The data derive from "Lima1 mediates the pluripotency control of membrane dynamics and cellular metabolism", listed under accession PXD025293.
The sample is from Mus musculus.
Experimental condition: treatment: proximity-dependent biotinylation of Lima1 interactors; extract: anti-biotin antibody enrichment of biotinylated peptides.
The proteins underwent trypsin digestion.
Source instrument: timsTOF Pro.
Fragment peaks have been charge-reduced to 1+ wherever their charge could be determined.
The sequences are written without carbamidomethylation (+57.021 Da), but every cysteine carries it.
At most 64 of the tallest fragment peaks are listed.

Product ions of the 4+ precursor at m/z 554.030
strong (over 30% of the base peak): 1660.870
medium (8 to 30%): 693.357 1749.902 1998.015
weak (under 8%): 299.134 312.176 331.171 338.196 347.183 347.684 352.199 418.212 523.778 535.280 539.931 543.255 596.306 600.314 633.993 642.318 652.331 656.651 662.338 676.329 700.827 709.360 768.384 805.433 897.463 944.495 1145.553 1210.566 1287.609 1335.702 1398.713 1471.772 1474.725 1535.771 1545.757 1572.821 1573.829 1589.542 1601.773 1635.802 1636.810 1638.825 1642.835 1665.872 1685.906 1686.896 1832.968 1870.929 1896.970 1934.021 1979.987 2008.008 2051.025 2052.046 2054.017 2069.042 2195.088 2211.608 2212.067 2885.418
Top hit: SGATFITHLFNAM(ox)LPFHHR - very high, 98%
PTMs: oxidation on M13
Share of listed intensity explained: 38%
Cleavages seen: 11 of 18
From protein: N-acetylglucosamine-6-phosphate deacetylase (Amdhd2, Q8JZV7)
Location: 225-243
Measured neutral mass: 2212.091 Da
Specificity: one end was not made by the enzyme
Peaks accounted for:
* 693.36 = y5
* 1998.02 = y16
* 1749.90 = y14
* 1636.81 = y13
* 1896.97 = y15
* 1535.77 = y12
* 709.36 = y18^3
* 1398.71 = y11
* 312.18 = y2
* 596.31 = y4
* 347.18 = y5^2
* 676.33 = y5-NH3
* 1934.02 = y16-CH4SO
* 2052.05 = y17-NH3
* 1471.77 = y12-CH4SO
* 2069.04 = y17
* 1686.90 = y14-CH4SO iso1
* 352.20 = int. ITH
* 1832.97 = y15-CH4SO
* 1573.83 = y13-CH4SO iso1
* 299.13 = b4-H2O
* 1979.99 = y16-H2O
* 2051.03 = y17-H2O
* 1572.82 = y13-CH4SO
* 768.38 = y12^2
* 1685.91 = y14-CH4SO